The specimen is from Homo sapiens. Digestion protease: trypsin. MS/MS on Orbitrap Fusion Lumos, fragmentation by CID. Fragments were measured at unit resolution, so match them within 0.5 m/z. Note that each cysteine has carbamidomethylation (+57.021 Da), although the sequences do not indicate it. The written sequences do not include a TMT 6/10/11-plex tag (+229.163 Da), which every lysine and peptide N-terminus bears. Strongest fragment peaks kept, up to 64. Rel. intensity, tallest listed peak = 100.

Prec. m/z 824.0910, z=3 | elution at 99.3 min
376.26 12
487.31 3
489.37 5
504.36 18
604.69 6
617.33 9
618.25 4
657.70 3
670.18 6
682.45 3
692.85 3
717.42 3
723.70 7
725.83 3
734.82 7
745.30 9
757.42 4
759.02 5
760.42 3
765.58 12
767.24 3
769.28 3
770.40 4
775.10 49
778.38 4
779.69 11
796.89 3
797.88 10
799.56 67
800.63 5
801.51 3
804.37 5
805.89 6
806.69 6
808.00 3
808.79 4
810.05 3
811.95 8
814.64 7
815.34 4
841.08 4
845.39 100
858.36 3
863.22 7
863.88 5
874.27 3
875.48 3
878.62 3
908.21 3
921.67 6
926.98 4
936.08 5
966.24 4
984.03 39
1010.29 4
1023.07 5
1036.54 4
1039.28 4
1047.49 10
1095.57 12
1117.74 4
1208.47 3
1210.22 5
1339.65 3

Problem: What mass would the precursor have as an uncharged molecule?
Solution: Subtract 1.00728 from the m/z and multiply the result by 3: 2469.251 Da.

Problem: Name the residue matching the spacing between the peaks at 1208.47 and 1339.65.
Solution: The residue mass of methionine (M) is 131.04, which matches the gap of 131.18.

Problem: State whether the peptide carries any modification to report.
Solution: Yes. On the peptide: phosphorylation on S4.

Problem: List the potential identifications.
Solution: EQLS(ph)AQELMESGLQIQK
Confidence: 0.99
Lower-ranked matches: none close

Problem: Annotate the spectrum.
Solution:
- 376.26: y1
- 504.36: y2
- 617.33: y3
- 745.30: y4
- 936.08: y14^2
- 767.24: b4
- 1095.57: b7
- 1208.47: b8
- 1339.65: b9
- 778.38: b11^2
- 984.03: b15^2
- 1047.49: y16-18^2
- 797.88: b12-18^2
- 814.64: b13-98^2
- 878.62: b14-98^2
- 618.25: y3 isotope